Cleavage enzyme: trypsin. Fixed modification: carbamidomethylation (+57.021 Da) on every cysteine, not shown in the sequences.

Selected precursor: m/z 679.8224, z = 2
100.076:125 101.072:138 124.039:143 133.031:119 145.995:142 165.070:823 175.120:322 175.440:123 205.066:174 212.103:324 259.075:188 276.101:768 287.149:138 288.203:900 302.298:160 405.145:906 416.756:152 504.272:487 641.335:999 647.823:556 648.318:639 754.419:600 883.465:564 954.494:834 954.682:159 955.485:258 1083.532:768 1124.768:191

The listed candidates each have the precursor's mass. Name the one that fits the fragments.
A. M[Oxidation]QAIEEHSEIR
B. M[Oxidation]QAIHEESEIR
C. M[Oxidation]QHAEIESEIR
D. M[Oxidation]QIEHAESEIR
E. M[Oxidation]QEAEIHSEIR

E, peptide M[Oxidation]QEAEIHSEIR.

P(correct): 0.99
Labelled peaks: imm(Q) 101.072, y1 175.120, b2-64 212.103, b2-17 259.075, b2 276.101, y2 288.203, b3 405.145, y4 504.272, y5 641.335, precursor-64(2+) 647.823, y6 754.419, y7 883.465, y8 954.494, y9 1083.532